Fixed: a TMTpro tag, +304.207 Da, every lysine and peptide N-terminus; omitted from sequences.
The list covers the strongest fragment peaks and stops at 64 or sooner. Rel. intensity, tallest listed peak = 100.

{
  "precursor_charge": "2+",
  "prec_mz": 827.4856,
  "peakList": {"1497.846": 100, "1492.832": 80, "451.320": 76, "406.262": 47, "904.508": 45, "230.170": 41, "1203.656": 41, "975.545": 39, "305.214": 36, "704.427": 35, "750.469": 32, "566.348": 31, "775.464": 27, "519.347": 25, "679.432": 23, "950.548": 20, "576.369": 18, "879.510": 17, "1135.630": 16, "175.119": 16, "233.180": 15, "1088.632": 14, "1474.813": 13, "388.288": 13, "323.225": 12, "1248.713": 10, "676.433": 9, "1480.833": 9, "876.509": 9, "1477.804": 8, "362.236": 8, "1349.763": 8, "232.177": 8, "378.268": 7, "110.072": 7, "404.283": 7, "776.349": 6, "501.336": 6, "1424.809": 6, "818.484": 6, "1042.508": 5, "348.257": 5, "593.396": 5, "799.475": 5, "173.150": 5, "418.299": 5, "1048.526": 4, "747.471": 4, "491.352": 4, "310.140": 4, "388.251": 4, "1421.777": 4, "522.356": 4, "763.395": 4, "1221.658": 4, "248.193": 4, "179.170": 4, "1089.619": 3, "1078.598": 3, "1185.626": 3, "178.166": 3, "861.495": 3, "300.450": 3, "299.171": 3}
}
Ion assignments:
ion	m/z
internal LGQ	299.171
cleaved tag	305.214
a1	378.268
b1	406.262
y1	451.320
a2	491.352
b2-H2O	501.336
b2	519.347
y2	566.348
b3	576.369
a4	676.433
y3	679.432
b4	704.427
a5	747.471
y4	750.469
b5	775.464
parent-H2O²⁺	818.484
y5-H2O	861.495
a6	876.509
y5	879.510
b6	904.508
y6	950.548
b7	975.545
y7	1078.598
b8	1088.632
y8	1135.630
b9	1203.656
y9	1248.713
ID: TLGQAEALDK
Est. probability: 0.99
Mass error: -1.7 ppm
Cleavages seen: 9 of 9
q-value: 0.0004
Species: Homo sapiens

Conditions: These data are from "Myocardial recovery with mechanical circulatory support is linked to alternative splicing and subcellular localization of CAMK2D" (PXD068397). The sample is from Homo sapiens. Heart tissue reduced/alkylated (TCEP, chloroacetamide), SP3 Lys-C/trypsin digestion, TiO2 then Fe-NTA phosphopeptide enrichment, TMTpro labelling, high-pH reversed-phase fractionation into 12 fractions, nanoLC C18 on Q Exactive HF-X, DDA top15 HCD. Peptides were produced with trypsin as the protease. Instrument of acquisition: Q Exactive HF-X. Processing: isotope clusters collapsed and converted to charge 1; other peaks left as measured.